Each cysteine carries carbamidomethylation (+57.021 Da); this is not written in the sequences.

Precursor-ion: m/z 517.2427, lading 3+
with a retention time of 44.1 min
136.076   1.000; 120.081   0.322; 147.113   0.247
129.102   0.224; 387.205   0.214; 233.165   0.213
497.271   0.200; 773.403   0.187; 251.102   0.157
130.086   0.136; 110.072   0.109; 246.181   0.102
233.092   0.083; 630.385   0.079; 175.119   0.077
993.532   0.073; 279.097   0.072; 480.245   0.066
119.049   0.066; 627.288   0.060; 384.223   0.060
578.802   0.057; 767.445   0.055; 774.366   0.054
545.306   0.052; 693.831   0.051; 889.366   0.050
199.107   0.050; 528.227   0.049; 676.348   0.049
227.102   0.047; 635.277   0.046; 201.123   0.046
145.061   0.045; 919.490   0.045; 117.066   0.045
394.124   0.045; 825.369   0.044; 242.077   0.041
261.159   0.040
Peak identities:
mz,ion
147.11,y1 +K
246.18,y2 +V
630.39,y6
767.45,y7 +H
384.22,y7²⁺
993.53,y9 +PE
497.27,y9²⁺
578.80,y10²⁺ +Y
693.83,y12²⁺ +DD
279.10,b2 +YD
394.12,b3 +D
129.10,y1-H2O
130.09,y1-NH3
251.10,a2
199.11,int PE-CO
227.10,int PE
635.28,int PEHGVD
110.07,H immonium
136.08,Y immonium
Best hit: YDDYPEHGVDIVK [very strong, 99%]
Formula: C70H100N16O24; Calculated mass: 1548.7096 Da; Error: -2.2 ppm; Explained intensity: 60%; Bonds covered: 8 of 12

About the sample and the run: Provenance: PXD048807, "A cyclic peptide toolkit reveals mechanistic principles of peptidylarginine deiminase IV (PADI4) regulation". Source species: Mus musculus. Conditions of this sample: strain: E14 mouse embryonic stem cells; material: cell lysate; genotype: stable expression of human PADI4; extract: cyclic peptide pull-down. Proteolysis: trypsin. Acquired on Q Exactive with HCD.